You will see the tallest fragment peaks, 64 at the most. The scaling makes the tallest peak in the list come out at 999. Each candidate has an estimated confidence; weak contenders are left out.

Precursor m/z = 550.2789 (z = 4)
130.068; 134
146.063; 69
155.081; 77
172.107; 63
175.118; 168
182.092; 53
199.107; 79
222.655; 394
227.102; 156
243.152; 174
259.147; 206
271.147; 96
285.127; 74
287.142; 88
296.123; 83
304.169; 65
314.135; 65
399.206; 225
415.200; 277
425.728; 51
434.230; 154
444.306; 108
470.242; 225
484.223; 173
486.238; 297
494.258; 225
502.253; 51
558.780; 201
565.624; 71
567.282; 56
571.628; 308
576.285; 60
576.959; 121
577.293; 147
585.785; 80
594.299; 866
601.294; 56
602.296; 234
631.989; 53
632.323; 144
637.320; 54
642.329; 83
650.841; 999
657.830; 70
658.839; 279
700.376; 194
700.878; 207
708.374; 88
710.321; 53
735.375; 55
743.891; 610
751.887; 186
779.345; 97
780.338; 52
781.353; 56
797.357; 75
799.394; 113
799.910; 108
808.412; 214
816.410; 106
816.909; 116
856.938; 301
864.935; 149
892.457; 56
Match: [+42.0106]-MLQAPESVLAEHYQDLRR (85%); or anything else (15%)
Mods: acetylation on the N-terminus; Molecular formula: C95H152N28O30S; Error: -3.9 ppm; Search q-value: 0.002; From protein: Nucleoside diphosphate kinase, mitochondrial (NME4, O00746); Position in protein: 73-90; Protein's organism: Homo sapiens; Precursor neutral mass: 2197.086 Da; Stretches of unproven order: M1-L2, Y13-D15, L16-R17
Annotation: a1 = 146.063 | y1 = 175.118 | int PE-CO = 199.107 | y3 2+ = 222.655 | int PE = 227.102 | a2 = 259.147 | b2 = 287.142 | int PES-H2O = 296.123 | int PES = 314.135 | b3 = 415.200 | y6 2+ = 425.728 | y10 3+ = 434.230 | y3 = 444.306 | b4 = 486.238 | y7 2+ = 494.258 | y8 2+ = 558.780 | y14 3+ = 571.628 | y9-NH3 2+ = 585.785 | y9 2+ = 594.299 | y10-NH3 2+ = 642.329 | y10 2+ = 650.841 | y11 2+ = 700.376 | y11 2+ M+1 = 700.878 | y12-NH3 2+ = 735.375 | y12 2+ = 743.891 | b7-H2O = 781.353 | y13 2+ = 808.412 | y14 2+ = 856.938 | y15 2+ = 892.457

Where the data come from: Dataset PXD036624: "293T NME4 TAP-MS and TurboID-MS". The sample material stems from Homo sapiens. Experimental condition: strain: HEK293T; material: cells; treatment: bait: NME4. Peptides were produced with trypsin as the protease. Peptides were fragmented with HCD and the spectra were recorded on Q Exactive HF.